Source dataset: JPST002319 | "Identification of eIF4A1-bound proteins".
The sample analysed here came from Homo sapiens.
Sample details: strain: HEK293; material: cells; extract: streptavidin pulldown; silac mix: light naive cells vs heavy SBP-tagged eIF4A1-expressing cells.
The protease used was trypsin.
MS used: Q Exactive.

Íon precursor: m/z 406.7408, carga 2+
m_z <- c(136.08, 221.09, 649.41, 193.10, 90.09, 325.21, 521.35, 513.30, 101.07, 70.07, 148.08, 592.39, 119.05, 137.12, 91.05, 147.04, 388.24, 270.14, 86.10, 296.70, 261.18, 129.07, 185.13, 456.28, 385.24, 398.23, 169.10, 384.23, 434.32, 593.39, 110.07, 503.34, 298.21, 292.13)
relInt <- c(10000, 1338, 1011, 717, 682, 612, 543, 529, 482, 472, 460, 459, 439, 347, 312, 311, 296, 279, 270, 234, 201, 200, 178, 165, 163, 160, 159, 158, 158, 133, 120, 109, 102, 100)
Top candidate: YGASLR[Label:13C(6)15N(4)]K[Label:13C(6)15N(2)] (confidence 98%)
Monoisotopic mass: 811.4671 Da
Mass error: -0.1 ppm
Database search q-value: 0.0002
Species: Homo sapiens
Neutral mass: 811.467 Da
Residues the ladder does not order: L5-K7
Fragment assignments: y3 at 434.32, y4 at 521.35, y4++ at 261.18, y5 at 592.39, y5++ at 296.70, y6 at 649.41, y6++ at 325.21, b2 at 221.09, b3 at 292.13, y1-H2O at 137.12, y4-H2O at 503.34, a2 at 193.10, parent-NH3++ at 398.23, int GA-CO at 101.07, int GA at 129.07, imm(L/I) at 86.10, imm(Y) at 136.08